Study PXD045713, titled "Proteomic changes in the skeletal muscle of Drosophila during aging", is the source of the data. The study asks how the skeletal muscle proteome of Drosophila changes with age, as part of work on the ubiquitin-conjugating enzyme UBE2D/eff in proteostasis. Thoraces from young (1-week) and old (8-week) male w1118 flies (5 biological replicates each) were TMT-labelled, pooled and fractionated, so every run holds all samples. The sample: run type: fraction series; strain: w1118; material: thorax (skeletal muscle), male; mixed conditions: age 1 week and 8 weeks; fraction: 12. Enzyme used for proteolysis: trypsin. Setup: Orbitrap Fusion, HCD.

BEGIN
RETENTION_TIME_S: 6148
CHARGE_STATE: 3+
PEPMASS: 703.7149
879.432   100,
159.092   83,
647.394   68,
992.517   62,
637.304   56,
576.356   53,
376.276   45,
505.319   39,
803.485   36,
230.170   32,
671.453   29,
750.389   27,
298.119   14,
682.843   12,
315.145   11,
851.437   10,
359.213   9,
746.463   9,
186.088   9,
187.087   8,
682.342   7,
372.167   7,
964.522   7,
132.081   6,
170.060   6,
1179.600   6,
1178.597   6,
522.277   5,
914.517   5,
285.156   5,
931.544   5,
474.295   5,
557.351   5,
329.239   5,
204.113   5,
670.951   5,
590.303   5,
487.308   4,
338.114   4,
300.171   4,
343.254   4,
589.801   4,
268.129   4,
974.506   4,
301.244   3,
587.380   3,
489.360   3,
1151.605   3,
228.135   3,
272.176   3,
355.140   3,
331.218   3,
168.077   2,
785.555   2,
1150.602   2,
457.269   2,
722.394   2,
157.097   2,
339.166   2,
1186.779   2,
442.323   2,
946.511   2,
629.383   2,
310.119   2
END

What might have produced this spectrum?
(tmt)-EYDIELWQGVAAEK(tmt)
ID confidence: 99%

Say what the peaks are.
879.432: b5
159.092: imm(W)
647.394: y4
992.517: b6
637.304: b3
576.356: y3
376.276: y1
505.319: y2
803.485: y6
230.170: intact tag
750.389: b4
315.145: internal-WQ
851.437: a5
359.213: b1
746.463: y5
186.088: internal-QG
372.167: internal-WQG
964.522: a6
1179.600: b7 isotope
1178.597: b7
522.277: b2
914.517: y7-NH3
285.156: internal-QGV
931.544: y7
487.308: y2-H2O
300.171: internal-LW
974.506: b6-H2O
1151.605: a7 isotope
228.135: internal-GVA
272.176: internal-LW-CO
331.218: a1
1150.602: a7
457.269: y7-H2O++
722.394: a4
157.097: internal-GV
629.383: y4-H2O

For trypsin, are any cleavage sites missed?
There are none.